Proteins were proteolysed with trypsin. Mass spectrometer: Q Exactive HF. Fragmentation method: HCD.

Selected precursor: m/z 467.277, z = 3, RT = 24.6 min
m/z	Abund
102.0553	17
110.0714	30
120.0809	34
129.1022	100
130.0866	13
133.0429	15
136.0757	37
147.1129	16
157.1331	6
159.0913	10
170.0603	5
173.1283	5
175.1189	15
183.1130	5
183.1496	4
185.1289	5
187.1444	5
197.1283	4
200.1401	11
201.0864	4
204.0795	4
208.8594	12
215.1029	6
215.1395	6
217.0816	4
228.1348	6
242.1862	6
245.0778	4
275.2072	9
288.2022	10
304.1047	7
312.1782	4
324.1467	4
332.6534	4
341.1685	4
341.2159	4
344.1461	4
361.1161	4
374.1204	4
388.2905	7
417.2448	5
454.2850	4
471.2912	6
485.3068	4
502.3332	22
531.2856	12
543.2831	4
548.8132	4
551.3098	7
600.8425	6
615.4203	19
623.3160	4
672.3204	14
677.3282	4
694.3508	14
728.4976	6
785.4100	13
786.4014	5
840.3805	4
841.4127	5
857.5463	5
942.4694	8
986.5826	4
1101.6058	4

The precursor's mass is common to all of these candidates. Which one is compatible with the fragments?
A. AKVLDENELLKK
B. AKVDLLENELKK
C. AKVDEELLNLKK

(C)
Match counts for b and y ions: 7 for A, 8 for B and 15 for C.

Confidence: 99%
Peaks accounted for: 129.1022 y1-H2O, 502.3332 y4, 615.4203 y5, 102.0553 imm E, 147.1129 y1, 672.3204 b6, 785.4100 b7, 130.0866 y1-NH3, 200.1401 b2, 275.2072 y2, 388.2905 y3, 551.3098 y9^2, 728.4976 y6, 600.8425 y10^2, 183.1130 b2-NH3, 857.5463 y7, 1101.6058 y9, 986.5826 y8, 341.2159 int(LLN), 543.2831 b5, 485.3068 y4-NH3, 344.1461 int(VDE), 374.1204 int(DEE)